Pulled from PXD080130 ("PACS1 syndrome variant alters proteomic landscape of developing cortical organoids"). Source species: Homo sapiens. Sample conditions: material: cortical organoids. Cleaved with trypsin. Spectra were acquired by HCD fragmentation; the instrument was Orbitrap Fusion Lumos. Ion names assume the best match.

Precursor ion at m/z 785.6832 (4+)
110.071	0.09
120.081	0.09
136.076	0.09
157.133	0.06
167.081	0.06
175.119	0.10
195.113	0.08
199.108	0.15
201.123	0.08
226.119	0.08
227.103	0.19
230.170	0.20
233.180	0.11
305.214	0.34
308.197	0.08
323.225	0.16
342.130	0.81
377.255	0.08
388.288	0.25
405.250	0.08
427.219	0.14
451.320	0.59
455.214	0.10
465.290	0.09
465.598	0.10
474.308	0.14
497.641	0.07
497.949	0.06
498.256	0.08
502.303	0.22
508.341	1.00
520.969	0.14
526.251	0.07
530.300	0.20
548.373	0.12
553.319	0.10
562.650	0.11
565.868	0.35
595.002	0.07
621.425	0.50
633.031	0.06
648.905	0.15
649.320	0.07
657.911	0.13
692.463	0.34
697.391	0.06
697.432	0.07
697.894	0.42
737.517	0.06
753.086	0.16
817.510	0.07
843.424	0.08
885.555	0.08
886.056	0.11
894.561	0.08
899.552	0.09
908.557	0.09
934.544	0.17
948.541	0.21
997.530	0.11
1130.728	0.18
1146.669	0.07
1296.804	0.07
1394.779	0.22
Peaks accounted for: y2 = 508.341, internal PED = 342.130, y1 = 451.320, y3 = 621.425, b7-H3PO4^2 = 697.894, b5-H3PO4^2 = 565.868, cleaved tag = 305.214, y4 = 692.463, b7-H3PO4 = 1394.779, internal PPPPI = 502.303, b12-H3PO4^2 = 948.541, b5-H3PO4 = 1130.728, b12^2 = 997.530, internal IPED = 455.214, internal PPPI = 405.250, internal PPI = 308.197, b7^3 = 498.256, internal PPIPED = 649.320, internal PEDIA = 526.251, y8 = 1146.669, b1 = 737.517
Hits:
  [TMTpro]-K[TMTpro]GPRT[Phospho]PS[Phospho]PPPPIPEDIALGK[TMTpro] - highly likely, 90%
Mods: a TMTpro tag on the N-terminus, a TMTpro tag on K1, phosphorylation on T5, phosphorylation on S7 and a TMTpro tag on K20
Formula: C118[13C]21H232N28[15N]6O42P2
Calculated monoisotopic mass: 3138.7065 Da
Error: -0.9 ppm
Share of listed intensity explained: 56%
Bonds covered: 7 of 19
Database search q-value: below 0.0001
Source protein: Zinc finger CCCH domain-containing protein 13 (ZC3H13, Q5T200)
Location: 259-278
Taxon: Homo sapiens
Residues whose order the peaks leave open: G2-S7, P8-I12, P13-I16